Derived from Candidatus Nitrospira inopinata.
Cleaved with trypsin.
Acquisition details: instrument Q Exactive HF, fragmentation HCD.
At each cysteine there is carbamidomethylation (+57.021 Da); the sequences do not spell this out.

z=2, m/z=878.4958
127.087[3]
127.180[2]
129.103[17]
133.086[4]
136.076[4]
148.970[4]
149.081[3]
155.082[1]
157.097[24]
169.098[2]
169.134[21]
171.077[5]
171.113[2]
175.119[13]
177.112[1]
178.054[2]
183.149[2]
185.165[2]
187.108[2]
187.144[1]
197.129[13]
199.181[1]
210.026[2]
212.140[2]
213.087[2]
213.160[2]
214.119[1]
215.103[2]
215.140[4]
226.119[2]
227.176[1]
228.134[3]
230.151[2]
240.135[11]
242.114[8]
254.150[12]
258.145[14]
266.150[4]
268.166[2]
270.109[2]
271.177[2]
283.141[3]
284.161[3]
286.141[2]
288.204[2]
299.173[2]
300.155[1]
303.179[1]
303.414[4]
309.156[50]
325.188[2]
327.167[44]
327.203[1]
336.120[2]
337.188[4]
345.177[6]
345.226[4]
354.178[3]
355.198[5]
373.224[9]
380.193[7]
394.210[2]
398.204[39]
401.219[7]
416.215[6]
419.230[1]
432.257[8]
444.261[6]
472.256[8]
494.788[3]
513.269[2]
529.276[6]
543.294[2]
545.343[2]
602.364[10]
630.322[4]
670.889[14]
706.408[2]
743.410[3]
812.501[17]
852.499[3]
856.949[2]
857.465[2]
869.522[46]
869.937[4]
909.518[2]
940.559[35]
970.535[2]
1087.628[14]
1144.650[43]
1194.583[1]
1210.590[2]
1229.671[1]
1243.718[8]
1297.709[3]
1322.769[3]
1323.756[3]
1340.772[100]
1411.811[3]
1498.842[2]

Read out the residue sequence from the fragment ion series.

Since the precursor at m/z 878.4958 has charge 2+, its neutral mass is 1754.977 Da.

We read the y series from the C-terminus, starting from water plus a proton (19.018):
y1 175.119: +156.101 = R
y2 288.204: +113.085 = L/I
y3 345.226: +57.022 = G
y4 432.257: +87.031 = S
y5 545.343: +113.086 = L/I
y6 602.364: +57.021 = G
y8 812.501: +210.137 = a gap (could be L/I + P, in either order)
y9 869.522: +57.021 = G
y10 940.559: +71.037 = A
y11 1087.628: +147.069 = F
y12 1144.650: +57.022 = G
y13 1243.718: +99.068 = V
y14 1340.772: +97.054 = P
y15 1411.811: +71.039 = A
y16 1498.842: +87.031 = S
What is left from the last y ion to MH+: 257.14 = a gap (could be E + K, or R + T, in either order)

b ions read from the N-terminal end; the starting point is a proton (1.007):
b? 157.097: +156.090 = a gap (could be R, or G + V, in either order)
b? 258.145: +101.048 = T
b? 345.177: +87.032 = S
b? 416.215: +71.038 = A
b? 513.269: +97.054 = P

That gives {156.090}TSAPVGFAG{210.137}GLSGLR; these steps do not settle the rest. Mass does not tell L from I, so L stands for either.

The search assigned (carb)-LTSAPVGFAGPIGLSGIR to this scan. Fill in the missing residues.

156.090 Da is (carb)-L, whose residues add up to 156.090.
210.137 Da is PI, whose residues add up to 210.137.
The peptide's calculated mass is 1754.968 Da.

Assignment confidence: strong, 90%
Annotated peaks: 127.087 is internal-GP-28, 129.103 is a(1), 155.082 is internal-GP, 157.097 is b(1), 169.098 is internal-AP, 169.134 is internal-PV-28, 171.113 is internal-IG, 175.119 is y(1), 197.129 is internal-PV, 226.119 is internal-AGP, 230.151 is a(2), 240.135 is b(2)-18, 254.150 is internal-PVG, 258.145 is b(2), 268.166 is internal-APV, 271.177 is y(2)-17, 288.204 is y(2), 325.188 is internal-APVG, 327.167 is b(3)-18, 345.177 is b(3), 345.226 is y(3), 355.198 is internal-SAPV, 398.204 is b(4)-18, 401.219 is internal-PVGF, 416.215 is b(4), 432.257 is y(4), 472.256 is internal-PVGFA, 513.269 is b(5), 529.276 is internal-PVGFAG, 545.343 is y(5), 602.364 is y(6), 670.889 is y(14)(2+), 706.408 is y(15)(2+), 812.501 is y(8), 852.499 is y(9)-17, 869.522 is y(9), 940.559 is y(10), 1087.628 is y(11), 1144.650 is y(12), 1243.718 is y(13), 1322.769 is y(14)-18, 1323.756 is y(14)-17, 1340.772 is y(14), 1411.811 is y(15), 1498.842 is y(16)